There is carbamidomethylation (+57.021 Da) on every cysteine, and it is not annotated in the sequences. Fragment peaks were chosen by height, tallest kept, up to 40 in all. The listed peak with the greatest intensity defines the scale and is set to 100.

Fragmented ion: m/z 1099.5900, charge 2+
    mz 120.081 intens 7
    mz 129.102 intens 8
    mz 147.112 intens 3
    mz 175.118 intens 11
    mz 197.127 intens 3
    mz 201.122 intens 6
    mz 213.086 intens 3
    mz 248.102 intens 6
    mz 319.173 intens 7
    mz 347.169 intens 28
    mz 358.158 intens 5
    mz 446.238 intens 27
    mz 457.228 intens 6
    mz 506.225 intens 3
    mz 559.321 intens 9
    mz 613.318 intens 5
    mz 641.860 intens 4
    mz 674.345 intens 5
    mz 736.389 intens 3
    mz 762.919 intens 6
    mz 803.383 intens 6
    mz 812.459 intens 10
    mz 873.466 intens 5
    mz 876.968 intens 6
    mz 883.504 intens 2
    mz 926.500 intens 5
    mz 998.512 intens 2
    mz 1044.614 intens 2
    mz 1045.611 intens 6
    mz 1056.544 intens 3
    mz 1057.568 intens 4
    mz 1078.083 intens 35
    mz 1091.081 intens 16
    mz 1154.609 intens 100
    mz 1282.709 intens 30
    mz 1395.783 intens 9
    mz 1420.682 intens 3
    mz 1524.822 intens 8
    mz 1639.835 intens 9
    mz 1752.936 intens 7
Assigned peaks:
m/z 120.081: F immonium
m/z 175.118: y1
m/z 248.102: b2
m/z 319.173: a3
m/z 347.169: b3
m/z 358.158: int. LDE
m/z 446.238: b4
m/z 457.228: int. VLDE
m/z 559.321: b5
m/z 641.860: y12(2+)
m/z 674.345: b6
m/z 762.919: y14(2+)
m/z 803.383: b7
m/z 812.459: y7
m/z 876.968: y16(2+)
m/z 883.504: y8
m/z 926.500: y17(2+)
m/z 1057.568: y10
m/z 1091.081: precursor-17(2+)
m/z 1154.609: y11
m/z 1282.709: y12
m/z 1395.783: y13
m/z 1524.822: y14
m/z 1639.835: y15
m/z 1752.936: y16
Suggested sequence: [Carbamyl]-FGVVLDEIKPSSAPELQAVR (confidence 0.99)
Modifications: carbamylation on the N-terminus; Molecular formula: C98H160N26O31; Monoisotopic mass: 2197.1743 Da; Intensity explained: 79%; Cleavages seen: 12 of 19; Measured neutral mass: 2197.165 Da; Residues the ladder does not order: F1-G2, P14-V19

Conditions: The biological source of the sample is Homo sapiens. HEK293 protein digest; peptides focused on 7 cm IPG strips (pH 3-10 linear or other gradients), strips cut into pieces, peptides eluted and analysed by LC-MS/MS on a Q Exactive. Sample conditions: run type: fraction series; strain: HEK293; material: cells; dose: 1 mg peptide; fraction: 01. The proteins had been digested by trypsin. Which fragmentation method? HCD.